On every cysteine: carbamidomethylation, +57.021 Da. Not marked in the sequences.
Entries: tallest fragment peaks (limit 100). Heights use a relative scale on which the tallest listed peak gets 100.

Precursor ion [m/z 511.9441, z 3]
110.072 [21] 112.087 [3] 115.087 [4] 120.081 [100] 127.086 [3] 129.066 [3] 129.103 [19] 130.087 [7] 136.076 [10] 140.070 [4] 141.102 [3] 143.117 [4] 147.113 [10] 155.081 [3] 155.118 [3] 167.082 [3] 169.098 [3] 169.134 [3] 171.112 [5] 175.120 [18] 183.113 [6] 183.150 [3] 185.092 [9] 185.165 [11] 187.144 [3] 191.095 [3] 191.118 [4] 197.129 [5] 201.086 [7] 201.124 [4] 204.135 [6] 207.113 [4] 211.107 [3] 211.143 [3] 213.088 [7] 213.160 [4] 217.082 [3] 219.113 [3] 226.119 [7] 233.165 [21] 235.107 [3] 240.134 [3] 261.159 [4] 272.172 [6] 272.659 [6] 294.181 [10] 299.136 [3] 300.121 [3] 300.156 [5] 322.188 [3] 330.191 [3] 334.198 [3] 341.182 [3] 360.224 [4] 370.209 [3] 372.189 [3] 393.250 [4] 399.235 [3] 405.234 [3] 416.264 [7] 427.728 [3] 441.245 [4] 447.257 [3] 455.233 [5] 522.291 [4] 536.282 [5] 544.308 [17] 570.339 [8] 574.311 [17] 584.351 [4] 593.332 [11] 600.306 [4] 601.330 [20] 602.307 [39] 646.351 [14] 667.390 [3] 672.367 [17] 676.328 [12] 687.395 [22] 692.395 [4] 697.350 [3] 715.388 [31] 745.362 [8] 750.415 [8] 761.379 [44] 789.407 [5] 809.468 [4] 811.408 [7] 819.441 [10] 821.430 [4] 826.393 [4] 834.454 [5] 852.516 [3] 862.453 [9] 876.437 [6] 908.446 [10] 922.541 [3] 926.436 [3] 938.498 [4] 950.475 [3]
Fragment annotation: 147.113 y1 +K, 204.135 y2 +G, 360.224 y4 +GV, 447.257 y5 +S, 544.308 y6 +P, 272.659 y6++, 601.330 y7 +G, 672.367 y8 +A, 819.441 y9 +F, 455.233 b5, 602.307 b6 +F, 715.388 b7 +I, 862.453 b8 +F, 129.103 y1-H2O, 130.087 y1-NH3, 219.113 b5-H2O++, 574.311 a6, 687.395 a7, 226.119 AGP internal, 299.136 PGGS internal, 341.182 PSGV internal, 112.087 Imm-R-NH3, 120.081 Imm-F
Possible identities:
  RPGGSFIFAGPSGVGK - 99%
Modified residues: none | Calculated monoisotopic mass: 1532.8100 Da | Mass error: +0.3 ppm | Share of listed intensity explained: 44% | Bond coverage: 10 of 15 | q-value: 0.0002 | Protein match: ATP-dependent Clp protease ATP-binding subunit ClpC1 (clpC4, A0ABY3Z1N9) | Species: Streptomyces rimosus

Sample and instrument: Sample origin: Streptomyces rimosus subsp. rimosus. Multi-omics comparison of wild-type Streptomyces rimosus with a classical-mutagenesis oxytetracycline hyperproducer, and a derivative in which the oxytetracycline cluster was deleted, grown in mannitol minimal medium. Label-free proteomes were taken during the oxytetracycline production phase (24 h) in biological triplicates. The runs here are MaxQuant peak-list partitions that each contain spectra from all samples. Sample conditions: material: cells. The protease used was trypsin. Run on Q Exactive HF. Note that fragments of known charge are reported as if singly charged.